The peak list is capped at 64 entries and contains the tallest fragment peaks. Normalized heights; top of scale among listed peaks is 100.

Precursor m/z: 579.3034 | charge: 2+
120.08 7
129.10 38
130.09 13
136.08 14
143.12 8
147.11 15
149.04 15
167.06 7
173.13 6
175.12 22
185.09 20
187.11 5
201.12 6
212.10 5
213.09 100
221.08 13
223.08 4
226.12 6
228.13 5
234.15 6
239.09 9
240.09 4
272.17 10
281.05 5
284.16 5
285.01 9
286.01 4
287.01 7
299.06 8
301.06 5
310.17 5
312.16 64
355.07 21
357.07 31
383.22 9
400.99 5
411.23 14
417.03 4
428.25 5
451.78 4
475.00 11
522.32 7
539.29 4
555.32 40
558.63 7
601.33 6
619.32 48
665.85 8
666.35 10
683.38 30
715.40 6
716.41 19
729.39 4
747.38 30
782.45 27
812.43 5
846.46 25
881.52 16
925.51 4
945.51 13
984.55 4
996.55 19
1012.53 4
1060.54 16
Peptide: PDVVQPM(ox)TVR, confident
Formula: C49H84N14O16S
Precursor error: +1.0 ppm
Explained intensity: 57%
Backbone bonds with an ion: 6 of 9
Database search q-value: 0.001
Termini: one end was not made by the enzyme
What each peak is:
173.13 int TV-CO
175.12 y1+
185.09 a2+
201.12 int TV
213.09 b2+
226.12 int QP
228.13 int VQ
284.16 a3+
310.17 y5++
312.16 b3+
411.23 b4+
539.29 b5+
555.32 y5-CH4SO+
619.32 y5+
683.38 y6-CH4SO+
747.38 y6+
782.45 y7-CH4SO+
846.46 y7+
881.52 y8-CH4SO+
945.51 y8+
996.55 y9-CH4SO+
1060.54 y9+

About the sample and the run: Taxonomy: Arabidopsis thaliana. Proteolytic enzyme: trypsin. Precursors were fragmented using HCD; instrument: Orbitrap Exploris 480.